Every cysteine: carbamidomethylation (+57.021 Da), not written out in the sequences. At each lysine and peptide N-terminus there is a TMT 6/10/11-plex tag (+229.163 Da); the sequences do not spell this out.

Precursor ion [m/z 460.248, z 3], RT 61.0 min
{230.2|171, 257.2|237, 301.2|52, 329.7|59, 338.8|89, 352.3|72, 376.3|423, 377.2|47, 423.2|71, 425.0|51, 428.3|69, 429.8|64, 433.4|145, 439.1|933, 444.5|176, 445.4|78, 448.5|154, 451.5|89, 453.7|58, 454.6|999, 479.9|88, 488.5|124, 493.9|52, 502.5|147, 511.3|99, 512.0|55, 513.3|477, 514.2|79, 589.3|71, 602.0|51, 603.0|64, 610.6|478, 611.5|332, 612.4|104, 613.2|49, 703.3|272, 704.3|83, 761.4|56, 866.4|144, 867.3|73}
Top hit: ACQNYHK (0.99)
PTMs: only the fixed ones
Chemical formula: C54[13C]8H97N15[15N]2O16S
Calculated monoisotopic mass: 1377.7229 Da
Share of listed intensity explained: 47%
Backbone bonds with an ion: 5 of 6
Species: Rattus norvegicus
Observed mass: 1377.722 Da
Order not shown by the fragments: C2-Q3
Fragment ions:
y1 376.3
y2 513.3
y2^2 257.2
y3^2 338.8
b1 301.2
b3 589.3
b4 703.3
b4^2 352.3
b5 866.4
b6^2 502.5
parent-18^3 454.6
y1 iso1 377.2
y2 iso1 514.2
b4 iso1 704.3
b5 iso1 867.3

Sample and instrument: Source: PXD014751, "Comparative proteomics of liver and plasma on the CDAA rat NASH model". organism=Rattus norvegicus. Sample conditions: strain: Han Wistar (RjHan:WI); time: 12 weeks on diet; diet: CDAA and CSAA animals mixed in one TMT plex. Protease for the digest: trypsin. Fragment spectra were generated by CID and measured on Orbitrap Fusion Lumos. Fragment tolerance: 0.5 m/z.